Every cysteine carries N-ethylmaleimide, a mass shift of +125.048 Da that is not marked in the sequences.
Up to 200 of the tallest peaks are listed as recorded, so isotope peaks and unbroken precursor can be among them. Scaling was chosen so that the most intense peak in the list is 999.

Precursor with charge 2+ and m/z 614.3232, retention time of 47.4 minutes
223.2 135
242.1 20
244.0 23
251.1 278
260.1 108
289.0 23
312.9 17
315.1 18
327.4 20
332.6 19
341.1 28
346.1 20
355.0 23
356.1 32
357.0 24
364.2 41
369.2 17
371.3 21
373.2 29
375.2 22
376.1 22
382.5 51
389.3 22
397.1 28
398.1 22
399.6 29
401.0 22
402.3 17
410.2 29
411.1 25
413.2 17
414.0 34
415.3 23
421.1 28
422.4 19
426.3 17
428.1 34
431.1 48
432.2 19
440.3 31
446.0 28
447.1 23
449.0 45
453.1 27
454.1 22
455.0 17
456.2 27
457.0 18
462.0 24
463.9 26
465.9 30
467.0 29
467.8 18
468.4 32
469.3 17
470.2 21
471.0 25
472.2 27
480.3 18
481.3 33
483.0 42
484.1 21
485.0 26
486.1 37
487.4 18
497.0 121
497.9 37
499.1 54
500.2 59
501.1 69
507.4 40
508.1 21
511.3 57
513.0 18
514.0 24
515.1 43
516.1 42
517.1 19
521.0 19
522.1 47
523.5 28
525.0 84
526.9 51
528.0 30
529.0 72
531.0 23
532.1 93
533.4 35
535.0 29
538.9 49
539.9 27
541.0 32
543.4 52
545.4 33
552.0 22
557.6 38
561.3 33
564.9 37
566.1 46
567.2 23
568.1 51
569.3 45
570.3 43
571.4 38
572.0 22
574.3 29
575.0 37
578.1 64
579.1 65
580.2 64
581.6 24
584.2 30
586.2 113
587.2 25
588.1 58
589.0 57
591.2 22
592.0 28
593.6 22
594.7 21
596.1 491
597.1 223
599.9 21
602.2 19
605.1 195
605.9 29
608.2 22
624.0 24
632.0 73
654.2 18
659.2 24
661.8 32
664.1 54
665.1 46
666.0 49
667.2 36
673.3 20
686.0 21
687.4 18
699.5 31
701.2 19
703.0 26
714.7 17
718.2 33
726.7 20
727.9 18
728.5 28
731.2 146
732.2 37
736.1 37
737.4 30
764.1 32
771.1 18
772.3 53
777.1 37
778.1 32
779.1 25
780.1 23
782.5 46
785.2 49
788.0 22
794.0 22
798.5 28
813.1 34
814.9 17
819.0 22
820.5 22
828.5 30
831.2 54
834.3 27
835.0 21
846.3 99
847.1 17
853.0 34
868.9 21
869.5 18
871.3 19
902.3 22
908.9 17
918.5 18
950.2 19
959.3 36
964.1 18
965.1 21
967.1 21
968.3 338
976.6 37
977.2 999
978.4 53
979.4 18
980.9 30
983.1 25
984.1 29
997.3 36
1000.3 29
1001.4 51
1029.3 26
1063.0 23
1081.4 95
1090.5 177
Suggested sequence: HIMDVSVADLK
Match confidence: secure
Monoisotopic mass: 1226.6329 Da | Precursor mass error: -0.9 ppm | Cleavages seen: 8 of 10 | Precursor neutral mass: 1226.632 Da | Residues the ladder does not order: S6-V7, A8-D9
Ion assignments:
260.1 → y2
446.0 → y4
731.2 → y7
846.3 → y8
977.2 → y9
1090.5 → y10
251.1 → b2
497.0 → b4
596.1 → b5
968.3 → b9
1081.4 → b10
532.1 → b10-H2O++
223.2 → a2
605.1 → precursor-H2O++
497.9 → b4 13C
597.1 → b5 13C
732.2 → y7 13C
847.1 → y8 13C
978.4 → y9 13C

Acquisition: Proteolysis: trypsin. How were the spectra acquired? On Orbitrap Fusion Lumos, using CID. Fragments were measured at unit resolution, so match them within 0.5 m/z.